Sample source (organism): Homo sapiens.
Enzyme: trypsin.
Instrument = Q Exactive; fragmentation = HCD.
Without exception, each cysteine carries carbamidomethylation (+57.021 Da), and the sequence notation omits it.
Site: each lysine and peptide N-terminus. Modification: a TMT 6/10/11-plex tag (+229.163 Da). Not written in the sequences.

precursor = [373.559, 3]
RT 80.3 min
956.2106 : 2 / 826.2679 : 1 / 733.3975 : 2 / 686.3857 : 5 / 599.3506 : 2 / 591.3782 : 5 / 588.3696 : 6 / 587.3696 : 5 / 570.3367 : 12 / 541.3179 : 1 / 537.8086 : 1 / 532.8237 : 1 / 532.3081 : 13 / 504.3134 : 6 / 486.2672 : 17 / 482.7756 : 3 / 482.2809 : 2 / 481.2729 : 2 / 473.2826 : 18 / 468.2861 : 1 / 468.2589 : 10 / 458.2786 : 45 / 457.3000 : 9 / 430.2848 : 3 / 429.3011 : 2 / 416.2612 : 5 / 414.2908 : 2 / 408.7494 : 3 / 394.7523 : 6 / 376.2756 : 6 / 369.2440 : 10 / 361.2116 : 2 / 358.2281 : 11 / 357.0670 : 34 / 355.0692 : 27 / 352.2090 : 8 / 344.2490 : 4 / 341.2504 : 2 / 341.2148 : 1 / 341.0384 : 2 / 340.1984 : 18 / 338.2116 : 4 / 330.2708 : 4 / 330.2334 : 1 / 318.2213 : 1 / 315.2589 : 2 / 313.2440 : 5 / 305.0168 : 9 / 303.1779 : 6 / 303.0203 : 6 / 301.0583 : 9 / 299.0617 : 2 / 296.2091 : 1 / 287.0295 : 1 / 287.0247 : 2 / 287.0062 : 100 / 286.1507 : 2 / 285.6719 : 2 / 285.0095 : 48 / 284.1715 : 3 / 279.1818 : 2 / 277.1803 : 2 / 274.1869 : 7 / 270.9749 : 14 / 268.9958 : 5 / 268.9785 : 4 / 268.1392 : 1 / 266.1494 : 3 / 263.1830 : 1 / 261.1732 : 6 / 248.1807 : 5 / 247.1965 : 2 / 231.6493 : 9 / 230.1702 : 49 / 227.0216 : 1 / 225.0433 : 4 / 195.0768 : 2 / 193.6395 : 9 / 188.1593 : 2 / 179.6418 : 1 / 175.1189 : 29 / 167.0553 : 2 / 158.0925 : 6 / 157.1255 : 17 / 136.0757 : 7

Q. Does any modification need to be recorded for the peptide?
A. No, nothing to report.

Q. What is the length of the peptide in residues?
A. 7 amino acid residues.

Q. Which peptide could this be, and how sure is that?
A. RYPGIQR
Reliability: very high, 99%
Other candidates: none

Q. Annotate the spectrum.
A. [(136.0757, "Imm-Y"), (158.0925, "y1-NH3"), (175.1189, "y1"), (193.6395, "b1++"), (230.1702, "cleaved tag"), (285.6719, "y5++"), (286.1507, "y2-NH3"), (303.1779, "y2"), (352.2090, "b4++"), (408.7494, "b5++"), (416.2612, "y3"), (473.2826, "y4"), (532.3081, "b2-NH3"), (570.3367, "y5"), (686.3857, "b4-NH3"), (733.3975, "y6")]